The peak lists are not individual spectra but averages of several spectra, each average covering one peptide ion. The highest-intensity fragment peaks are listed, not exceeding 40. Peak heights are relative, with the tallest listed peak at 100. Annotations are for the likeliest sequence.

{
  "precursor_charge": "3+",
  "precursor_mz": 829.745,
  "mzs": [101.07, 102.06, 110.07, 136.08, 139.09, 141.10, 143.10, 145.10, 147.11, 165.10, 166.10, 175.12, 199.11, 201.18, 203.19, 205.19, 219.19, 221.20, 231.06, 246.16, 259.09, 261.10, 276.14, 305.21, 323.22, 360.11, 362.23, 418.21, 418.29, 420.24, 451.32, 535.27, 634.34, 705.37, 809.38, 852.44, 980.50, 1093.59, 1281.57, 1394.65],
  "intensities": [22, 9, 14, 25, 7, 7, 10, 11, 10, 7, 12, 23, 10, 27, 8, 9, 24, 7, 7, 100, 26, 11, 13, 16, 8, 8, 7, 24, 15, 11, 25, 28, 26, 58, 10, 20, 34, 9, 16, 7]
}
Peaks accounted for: 175.12 y1; 246.16 y2; 418.21 y4; 809.38 y7; 1281.57 y11; 1394.65 y12; 420.24 b1; 535.27 b2; 634.34 b3; 705.37 b4; 852.44 b5; 980.50 b6; 1093.59 b7; 231.06 internal N(+0.98)D; 276.14 internal FQ; 360.11 internal N(+0.98)DE; 101.07 imm. Q; 102.06 imm. E; 136.08 imm. Y; 305.21 tag ion
Leading candidate: (+304.21)-DDVAFQIIN(+0.98)DELYLDGN(+0.98)AR, 0.99
Elemental formula: C102[13C]7H167N26[15N]O39 | Monoisotopic mass: 2486.2120 Da | Bonds covered: 12 of 18

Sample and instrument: Material from Escherichia coli was analysed. Which fragmentation method? HCD.